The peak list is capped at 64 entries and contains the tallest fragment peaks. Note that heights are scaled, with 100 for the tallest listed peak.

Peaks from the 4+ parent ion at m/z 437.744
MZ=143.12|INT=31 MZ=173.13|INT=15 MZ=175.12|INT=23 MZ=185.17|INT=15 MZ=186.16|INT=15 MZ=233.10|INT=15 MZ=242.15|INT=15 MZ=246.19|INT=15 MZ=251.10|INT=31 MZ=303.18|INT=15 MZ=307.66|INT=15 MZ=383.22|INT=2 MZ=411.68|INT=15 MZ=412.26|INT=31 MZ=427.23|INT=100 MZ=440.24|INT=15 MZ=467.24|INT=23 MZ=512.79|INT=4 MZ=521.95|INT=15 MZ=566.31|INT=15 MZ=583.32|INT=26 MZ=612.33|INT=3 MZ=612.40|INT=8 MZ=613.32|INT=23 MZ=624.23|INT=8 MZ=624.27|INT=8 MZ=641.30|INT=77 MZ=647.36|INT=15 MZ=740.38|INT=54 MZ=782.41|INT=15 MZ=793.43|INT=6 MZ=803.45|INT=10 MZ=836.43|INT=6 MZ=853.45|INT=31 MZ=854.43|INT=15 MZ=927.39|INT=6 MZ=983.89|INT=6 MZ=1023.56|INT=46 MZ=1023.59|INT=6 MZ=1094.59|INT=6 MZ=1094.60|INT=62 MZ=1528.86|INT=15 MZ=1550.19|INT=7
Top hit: LAVQNGAAGIIVSNHGAR (0.99)
Chemical formula: C74H126N26O23
Calculated mass: 1746.9489 Da
Explained intensity: 57%
Bonds covered: 12 of 17
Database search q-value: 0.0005
Residues the ladder does not order: L1-A2, V3-Q4, N5-G6, S13-N14, G16-A17
Identified fragments:
MZ=143.12|INT=31[none] MZ=173.13|INT=15[none] MZ=175.12|INT=23[y1] MZ=185.17|INT=15[none] MZ=186.16|INT=15[none] MZ=233.10|INT=15[none] MZ=242.15|INT=15[int(AGI)] MZ=246.19|INT=15[none] MZ=251.10|INT=31[none] MZ=303.18|INT=15[y3] MZ=307.66|INT=15[none] MZ=383.22|INT=2[none] MZ=411.68|INT=15[none] MZ=412.26|INT=31[b4] MZ=427.23|INT=100[y8++] MZ=440.24|INT=15[y4] MZ=467.24|INT=23[none] MZ=512.79|INT=4[none] MZ=521.95|INT=15[y16+++] MZ=566.31|INT=15[none] MZ=583.32|INT=26[b6] MZ=612.33|INT=3[none] MZ=612.40|INT=8[none] MZ=613.32|INT=23[none] MZ=624.23|INT=8[none] MZ=624.27|INT=8[y6-NH3] MZ=641.30|INT=77[y6] MZ=647.36|INT=15[none] MZ=740.38|INT=54[y7] MZ=782.41|INT=15[b9] MZ=793.43|INT=6[none] MZ=803.45|INT=10[none] MZ=836.43|INT=6[y8-NH3] MZ=853.45|INT=31[none] MZ=854.43|INT=15[none] MZ=927.39|INT=6[none] MZ=983.89|INT=6[none] MZ=1023.56|INT=46[y10] MZ=1023.59|INT=6[none] MZ=1094.59|INT=6[none] MZ=1094.60|INT=62[y11] MZ=1528.86|INT=15[none] MZ=1550.19|INT=7[none]

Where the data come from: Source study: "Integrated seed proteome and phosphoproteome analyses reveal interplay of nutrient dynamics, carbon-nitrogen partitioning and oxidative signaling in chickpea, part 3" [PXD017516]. The specimen is from Cicer arietinum. Enzyme used for proteolysis: trypsin. Mass spectrometer: TripleTOF 6600.